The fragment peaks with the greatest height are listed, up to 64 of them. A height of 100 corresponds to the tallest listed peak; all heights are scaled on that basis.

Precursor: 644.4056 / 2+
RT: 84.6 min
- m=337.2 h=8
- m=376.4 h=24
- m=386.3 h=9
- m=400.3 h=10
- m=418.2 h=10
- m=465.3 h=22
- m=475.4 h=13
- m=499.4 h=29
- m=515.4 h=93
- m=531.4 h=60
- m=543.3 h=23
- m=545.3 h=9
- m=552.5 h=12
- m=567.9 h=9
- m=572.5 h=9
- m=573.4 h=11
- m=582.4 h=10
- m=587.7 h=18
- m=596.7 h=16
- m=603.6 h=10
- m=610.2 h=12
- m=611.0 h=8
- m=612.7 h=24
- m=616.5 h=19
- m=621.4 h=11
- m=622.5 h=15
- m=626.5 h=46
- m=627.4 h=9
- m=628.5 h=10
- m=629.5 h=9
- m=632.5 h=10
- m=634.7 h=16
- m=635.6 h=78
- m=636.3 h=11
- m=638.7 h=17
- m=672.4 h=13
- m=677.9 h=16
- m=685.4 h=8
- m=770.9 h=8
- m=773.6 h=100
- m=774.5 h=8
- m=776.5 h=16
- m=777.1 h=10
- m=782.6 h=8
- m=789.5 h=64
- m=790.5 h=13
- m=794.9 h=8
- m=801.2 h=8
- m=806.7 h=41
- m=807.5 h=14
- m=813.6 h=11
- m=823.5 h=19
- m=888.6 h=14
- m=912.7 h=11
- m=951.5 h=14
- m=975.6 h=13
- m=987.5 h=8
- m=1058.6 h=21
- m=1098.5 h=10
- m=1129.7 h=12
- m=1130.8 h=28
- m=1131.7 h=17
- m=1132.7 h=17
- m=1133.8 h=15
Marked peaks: y(1) +K(+229.16) 376.4 | y(2) +V 475.4 | y(3) +Q 603.6 | y(5) +GL 773.6 | y(6) +D 888.6 | b(2) +(+229.16)-GL 400.3 | b(3) +D 515.4 | b(4) +G 572.5 | b(5) +L 685.4 | b(6) +Q 813.6 | b(7) +V 912.7 | precursor-H2O++ 635.6 | y(5) 13C 774.5
Peptide call: (+229.16)-GLDGLQVK(+229.16)
P(correct): 98%
Chemical formula: C52[13C]8H104N12[15N]2O16
Theoretical neutral mass: 1286.7964 Da
Intensity explained: 31%
Species: Homo sapiens
Precursor neutral mass: 1286.797 Da

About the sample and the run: In terms of species, the sample is from Homo sapiens. Peptides were produced with trypsin as the protease. For these measurements the instrument was Orbitrap Fusion Lumos and fragmentation was done by CID. MS2 resolution: low (0.5 m/z tolerance).